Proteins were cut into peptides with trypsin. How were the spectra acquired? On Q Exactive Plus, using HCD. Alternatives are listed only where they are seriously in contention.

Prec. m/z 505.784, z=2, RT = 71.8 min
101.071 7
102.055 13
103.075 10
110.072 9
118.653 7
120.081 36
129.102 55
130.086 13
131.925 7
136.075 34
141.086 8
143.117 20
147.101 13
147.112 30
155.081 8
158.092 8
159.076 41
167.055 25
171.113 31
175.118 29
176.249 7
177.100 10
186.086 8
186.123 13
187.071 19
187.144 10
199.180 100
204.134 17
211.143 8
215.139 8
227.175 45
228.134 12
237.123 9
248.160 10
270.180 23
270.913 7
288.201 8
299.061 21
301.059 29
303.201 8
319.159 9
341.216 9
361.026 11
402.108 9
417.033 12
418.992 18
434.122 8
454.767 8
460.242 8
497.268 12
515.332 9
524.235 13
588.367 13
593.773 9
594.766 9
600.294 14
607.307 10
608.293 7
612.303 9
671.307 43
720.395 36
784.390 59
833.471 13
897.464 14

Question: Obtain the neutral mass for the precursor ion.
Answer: Applying (m/z − 1.00728) × 2 yields 1009.553 Da.

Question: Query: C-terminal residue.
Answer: Lysine (K)

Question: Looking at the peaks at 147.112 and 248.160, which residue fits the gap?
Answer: It works out to 101.048, which fits threonine (T) (residue mass 101.048).

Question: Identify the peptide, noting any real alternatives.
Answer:
1. LLIFM[Oxidation]ETK, probability 99%

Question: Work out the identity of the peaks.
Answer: imm(E) (102.055) | imm(F) (120.081) | y1-H2O (129.102) | y1-NH3 (130.086) | y1 (147.112) | a2 (199.180) | b2 (227.175) | y2 (248.160) | y4-CH4SO (460.242) | p-NH3^2 (497.268) | y4 (524.235) | y5-CH4SO (607.307) | y5 (671.307) | y6-CH4SO (720.395) | y6 (784.390) | y7-CH4SO (833.471) | y7 (897.464)

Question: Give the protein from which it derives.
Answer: RNA helicase (AXG93_1440s1000, A0A176W1V5), residues 469 to 476; it is shared, with other genes numbering 1.

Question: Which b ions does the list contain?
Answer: b2.

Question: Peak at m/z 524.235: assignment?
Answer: The ion y4 accounts for m/z 524.235: the last 4 residues (METK), charge 1+.